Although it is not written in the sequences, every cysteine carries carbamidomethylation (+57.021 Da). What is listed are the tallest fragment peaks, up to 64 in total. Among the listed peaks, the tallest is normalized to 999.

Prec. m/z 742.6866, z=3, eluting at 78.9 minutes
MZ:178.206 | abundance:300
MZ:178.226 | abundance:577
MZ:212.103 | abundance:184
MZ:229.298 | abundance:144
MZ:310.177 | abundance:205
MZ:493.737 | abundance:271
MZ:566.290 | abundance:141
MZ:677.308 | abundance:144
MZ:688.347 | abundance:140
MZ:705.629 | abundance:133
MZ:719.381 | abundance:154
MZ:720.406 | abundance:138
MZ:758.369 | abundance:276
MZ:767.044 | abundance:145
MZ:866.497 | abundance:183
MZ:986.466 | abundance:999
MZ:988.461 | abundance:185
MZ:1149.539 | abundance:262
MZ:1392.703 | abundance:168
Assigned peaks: y2 +YK (310.177), y6 (758.369), y8 +PM (986.466), y8 2+ (493.737), y9 +Y (1149.539), b3-H2O (212.103)
Ranked matches: {"ASAYEALEK[GG]YPMAYVDYK": 0.60, "something unlisted": 0.40}
Precursor neutral mass: 2225.038 Da

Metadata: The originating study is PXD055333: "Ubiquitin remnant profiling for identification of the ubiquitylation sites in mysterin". Sample organism: Homo sapiens. Recorded for this sample: strain: HEK293T; material: cells; extract: K-ε-GG ubiquitin remnant peptide enrichment. Proteins were cut into peptides with trypsin. Data were collected with HCD fragmentation on Orbitrap Fusion Lumos.